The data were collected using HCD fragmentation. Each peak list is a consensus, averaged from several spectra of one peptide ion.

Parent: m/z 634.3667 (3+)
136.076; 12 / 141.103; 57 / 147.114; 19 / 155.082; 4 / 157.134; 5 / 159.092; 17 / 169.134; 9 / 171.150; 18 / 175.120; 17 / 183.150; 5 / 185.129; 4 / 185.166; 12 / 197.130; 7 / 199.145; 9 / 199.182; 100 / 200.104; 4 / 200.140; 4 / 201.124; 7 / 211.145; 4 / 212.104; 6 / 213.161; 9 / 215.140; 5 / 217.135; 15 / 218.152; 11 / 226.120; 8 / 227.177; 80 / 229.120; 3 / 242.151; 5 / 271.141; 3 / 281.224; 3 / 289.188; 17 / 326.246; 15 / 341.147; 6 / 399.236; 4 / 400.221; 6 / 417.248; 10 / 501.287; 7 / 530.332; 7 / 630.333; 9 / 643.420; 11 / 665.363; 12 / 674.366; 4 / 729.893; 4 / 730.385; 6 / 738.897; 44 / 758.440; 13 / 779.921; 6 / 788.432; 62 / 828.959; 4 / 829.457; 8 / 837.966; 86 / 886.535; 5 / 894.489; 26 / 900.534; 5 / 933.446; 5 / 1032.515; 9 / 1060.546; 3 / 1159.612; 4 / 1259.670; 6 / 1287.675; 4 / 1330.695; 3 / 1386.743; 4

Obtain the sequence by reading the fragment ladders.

The precursor m/z of 634.3667 at charge 3+ translates to a neutral mass of 1900.078 Da.

y-ion series, C-terminus onward, starting at 19.018 (water plus a proton):
y1 147.114: +128.096 = K
y2 218.152: +71.038 = A
y3 289.188: +71.036 = A
y4 417.248: +128.060 = Q
y5 530.332: +113.084 = L/I
y6 643.420: +113.088 = L/I
y7 758.440: +115.020 = D
y8 886.535: +128.095 = K
Last y -> MH+ (whole peptide): 1014.55 = residues not identified by this step

We read the b series from the N-terminus, starting from a proton (1.007):
b2 227.177: +226.170 = perhaps L/I + L/I
b3 326.246: +99.069 = V
b? 900.534: +574.288 = residues not identified by this step

The complement of y 886.535 lies 115.02 from b 900.534: D

The steps fix <gap 226.170>V<gap 574.288>DKDLLQAAK, where a mass stands for residues that they leave open. Any L could be I.

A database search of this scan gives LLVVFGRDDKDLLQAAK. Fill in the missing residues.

The gap of 226.170 is LL, calculated 226.168.
The gap of 574.288 is VFGRD, calculated 574.286.
Calculated mass 1900.078 Da; observed 1900.078 Da.

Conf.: 99%
Assignments:
m/z 147.114: y1
m/z 171.150: int(VV-CO)
m/z 185.166: int(LV-CO)
m/z 199.145: int(VV)
m/z 199.182: a2
m/z 200.104: int(QA)
m/z 200.140: y2-H2O
m/z 201.124: y2-NH3
m/z 213.161: int(LV)
m/z 218.152: y2
m/z 227.177: b2
m/z 229.120: int(DL)
m/z 242.151: int(LQ)
m/z 271.141: int(QAA)
m/z 289.188: y3
m/z 326.246: b3
m/z 399.236: y4-H2O
m/z 400.221: y4-NH3
m/z 417.248: y4
m/z 501.287: y9++
m/z 530.332: y5
m/z 643.420: y6
m/z 665.363: y12++
m/z 729.893: y13-H2O++
m/z 730.385: y13-NH3++
m/z 738.897: y13++
m/z 758.440: y7
m/z 779.921: y14-NH3++
m/z 788.432: y14++
m/z 828.959: y15-H2O++
m/z 829.457: y15-NH3++
m/z 837.966: y15++
m/z 886.535: y8
m/z 900.534: b8